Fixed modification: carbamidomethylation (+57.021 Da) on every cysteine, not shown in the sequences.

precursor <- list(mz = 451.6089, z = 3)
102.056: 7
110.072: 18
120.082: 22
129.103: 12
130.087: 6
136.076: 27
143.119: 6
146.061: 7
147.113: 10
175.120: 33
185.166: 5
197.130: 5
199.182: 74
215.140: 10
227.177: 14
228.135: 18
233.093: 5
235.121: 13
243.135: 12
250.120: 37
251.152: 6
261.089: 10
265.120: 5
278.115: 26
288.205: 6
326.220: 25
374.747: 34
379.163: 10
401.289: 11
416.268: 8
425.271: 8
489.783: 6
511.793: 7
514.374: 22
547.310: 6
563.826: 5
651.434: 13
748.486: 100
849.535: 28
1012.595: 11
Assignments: 110.07 [H immonium], 136.08 [Y immonium], 175.12 [y1], 199.18 [a2], 227.18 [b2], 228.14 [internal IN], 235.12 [internal PH], 250.12 [internal NY-CO], 251.15 [internal HL], 265.12 [internal YT], 278.12 [internal NY], 288.21 [y2], 326.22 [y5^2], 374.75 [y6^2], 379.16 [internal NYT], 401.29 [y3], 416.27 [y7-H2O^2], 425.27 [y7^2], 514.37 [y4], 563.83 [y9^2], 651.43 [y5], 748.49 [y6], 849.54 [y7], 1012.60 [y8]
First choice: IINYTPHLLLR
ID confidence: very high
Modifications: none; Molecular formula: C64H105N17O15; Calculated monoisotopic mass: 1351.7976 Da; Intensity explained: 80%; Backbone bonds with an ion: 9 of 10; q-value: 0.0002; Measured neutral mass: 1351.805 Da; Order taken from the database: none

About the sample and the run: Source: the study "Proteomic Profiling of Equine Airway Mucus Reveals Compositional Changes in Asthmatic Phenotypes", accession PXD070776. This sample is of Equus caballus origin. Sample conditions: material: airway mucus from bronchoalveolar lavage fluid; extract: Alcian Blue precipitated mucus pellet, FASP tryptic digest. Protein cleavage by trypsin. Acquisition: HCD on Q Exactive HF.